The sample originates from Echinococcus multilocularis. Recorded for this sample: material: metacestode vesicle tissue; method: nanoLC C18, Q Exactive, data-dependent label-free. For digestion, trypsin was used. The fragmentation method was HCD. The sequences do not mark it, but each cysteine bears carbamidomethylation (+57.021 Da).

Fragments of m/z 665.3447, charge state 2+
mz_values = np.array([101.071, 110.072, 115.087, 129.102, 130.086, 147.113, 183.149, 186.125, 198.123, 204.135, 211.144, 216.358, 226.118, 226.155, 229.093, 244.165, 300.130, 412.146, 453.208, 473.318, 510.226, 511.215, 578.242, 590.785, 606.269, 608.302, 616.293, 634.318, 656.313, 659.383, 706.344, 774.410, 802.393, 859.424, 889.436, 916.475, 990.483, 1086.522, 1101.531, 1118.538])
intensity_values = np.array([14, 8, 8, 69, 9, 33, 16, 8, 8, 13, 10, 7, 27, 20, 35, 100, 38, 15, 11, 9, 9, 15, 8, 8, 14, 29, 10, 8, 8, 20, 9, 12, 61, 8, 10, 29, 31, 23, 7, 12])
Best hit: LNDKYHISDPK (high)
Modifications: none | Precursor mass error: +1.8 ppm | Source protein: NudC domain-containing protein 1 (EmuJ_000124100, A0A087VZ18) | Protein positions: 304-314 | Protein's organism: Echinococcus multilocularis | Observed mass: 1328.675 Da | Order not shown by the fragments: L1-K4, H6-D9
Peak annotations: 110.072: immonium H, 129.102: y_1-H2O, 130.086: y_1-NH3, 147.113: y_1, 226.155: y_2-H2O, 244.165: y_2, 453.208: int HISD, 634.318: b_5, 859.424: y_7, 1086.522: b_9
Probably co-isolated: LPQTDDGEGLRK (2+, m/z 664.84): 211.144: b_2, 473.318: y_4, 659.383: y_6, 774.410: y_7, 889.436: y_8, 990.483: y_9, 1118.538: y_10